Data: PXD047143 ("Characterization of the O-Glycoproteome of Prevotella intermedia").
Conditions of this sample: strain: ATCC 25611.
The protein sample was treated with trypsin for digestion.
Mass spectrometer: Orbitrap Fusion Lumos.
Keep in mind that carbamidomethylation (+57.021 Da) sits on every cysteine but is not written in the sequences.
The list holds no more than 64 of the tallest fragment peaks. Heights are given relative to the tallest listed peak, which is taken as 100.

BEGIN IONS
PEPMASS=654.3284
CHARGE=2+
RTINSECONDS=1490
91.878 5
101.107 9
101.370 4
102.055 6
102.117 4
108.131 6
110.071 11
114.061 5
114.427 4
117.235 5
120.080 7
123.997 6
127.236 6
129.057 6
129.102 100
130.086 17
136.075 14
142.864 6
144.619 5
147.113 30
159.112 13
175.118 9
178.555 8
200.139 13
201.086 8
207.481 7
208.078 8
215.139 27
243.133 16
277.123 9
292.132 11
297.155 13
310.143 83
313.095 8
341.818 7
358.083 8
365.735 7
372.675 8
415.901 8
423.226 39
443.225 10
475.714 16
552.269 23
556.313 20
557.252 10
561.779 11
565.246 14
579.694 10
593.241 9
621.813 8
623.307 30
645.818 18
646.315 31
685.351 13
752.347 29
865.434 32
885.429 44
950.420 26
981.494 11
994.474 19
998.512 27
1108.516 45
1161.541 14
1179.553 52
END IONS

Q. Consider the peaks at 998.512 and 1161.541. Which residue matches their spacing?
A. The interval measures 163.029 and matches methionine (M) with dioxidation, residue mass 163.030.

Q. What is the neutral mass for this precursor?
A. The expression (m/z − 1.00728) × 2 evaluates to 1306.642 Da.

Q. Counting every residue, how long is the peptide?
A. A total of 11 residues.

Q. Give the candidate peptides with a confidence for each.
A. {"KANELEAEIM(+31.99)K": "high"}

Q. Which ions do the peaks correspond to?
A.
mz,ion
147.113,y1
310.143,y2
423.226,y3
552.269,y4
623.307,y5
752.347,y6
865.434,y7
994.474,y8
1108.516,y9
1179.553,y10
200.139,b2
443.225,b4
556.313,b5
685.351,b6
885.429,b8
998.512,b9
1161.541,b10
129.102,y1-H2O
130.086,y1-NH3
292.132,y2-H2O
297.155,b3-NH3
981.494,b9-NH3
101.107,a1
645.818,precursor-NH3 2+
201.086,int. EA
215.139,int. EL-CO
243.133,int. EL
277.123,int. IM(+31.99)
102.055,E immonium